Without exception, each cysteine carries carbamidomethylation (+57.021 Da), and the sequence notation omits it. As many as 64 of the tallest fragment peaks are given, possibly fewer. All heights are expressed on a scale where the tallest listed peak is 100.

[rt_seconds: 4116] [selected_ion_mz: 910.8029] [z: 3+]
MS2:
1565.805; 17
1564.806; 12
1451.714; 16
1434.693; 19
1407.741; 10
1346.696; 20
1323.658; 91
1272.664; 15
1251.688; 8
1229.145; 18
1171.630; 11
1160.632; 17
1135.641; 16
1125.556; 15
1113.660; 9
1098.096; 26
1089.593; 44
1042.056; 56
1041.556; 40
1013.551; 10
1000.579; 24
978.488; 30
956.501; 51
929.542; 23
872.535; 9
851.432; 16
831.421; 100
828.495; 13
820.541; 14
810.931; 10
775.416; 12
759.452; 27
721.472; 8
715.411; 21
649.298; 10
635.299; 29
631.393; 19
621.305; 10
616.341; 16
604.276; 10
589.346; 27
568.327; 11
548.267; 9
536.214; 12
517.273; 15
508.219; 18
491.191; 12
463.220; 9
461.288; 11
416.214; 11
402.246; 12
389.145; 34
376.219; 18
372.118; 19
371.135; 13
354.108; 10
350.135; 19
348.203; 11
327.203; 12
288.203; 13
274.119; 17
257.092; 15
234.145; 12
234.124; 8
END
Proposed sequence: WSDFLGLPLHLQPTFFPVSGDAASK
Match confidence: almost certain
Theoretical neutral mass: 2729.3853 Da; Precursor mass error: +0.6 ppm; Matched intensity: 64%; Backbone bonds with an ion: 17 of 24; Protein: 2-hydroxychromene-2-carboxylate isomerase (H16_A3134, Q0K712); Position in protein: 71-95; Stretches of unproven order: G6-L7, P8-L9, P13-T14, P17-V18, G20-D21, S24-K25
Ion assignments: 234.145 (y2 +SK), 376.219 (y4 +AA), 548.267 (y6 +GD), 635.299 (y7 +S), 831.421 (y9 +PV), 416.214 (y9++), 978.488 (y10 +F), 1125.556 (y11 +F), 1323.658 (y13 +PT), 1451.714 (y14 +Q), 1564.806 (y15 +L), 851.432 (y16++ +H), 956.501 (y18++ +PL), 1041.556 (y20++ +GL), 1098.096 (y21++ +L), 1171.630 (y22++ +F), 1229.145 (y23++ +D), 1272.664 (y24++ +S), 274.119 (b2 +WS), 389.145 (b3 +D), 536.214 (b4 +F), 649.298 (b5 +L), 1407.741 (b12), 1434.693 (y14-NH3), 371.135 (b3-H2O), 508.219 (a4), 621.305 (a5), 348.203 (int PLH), 350.135 (int SDF), 461.288 (int LPLH), 463.220 (int SDFL), 589.346 (int PLHLQ), 1042.056 (y20++ 13C), 1565.805 (y15 13C)

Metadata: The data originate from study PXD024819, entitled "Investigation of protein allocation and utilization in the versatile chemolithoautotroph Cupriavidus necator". Organism(s): Cupriavidus necator H16. Sample details: strain: H16 (DSM 428); genome: GCA_000009285.2; material: whole cells; setting: chemostat steady state; medium: minimal medium, ammonium limitation (fructose carbon source); dilution rate: 0.25 per hour. The proteins underwent trypsin digestion. Instrument: Q Exactive HF (fragmentation by HCD).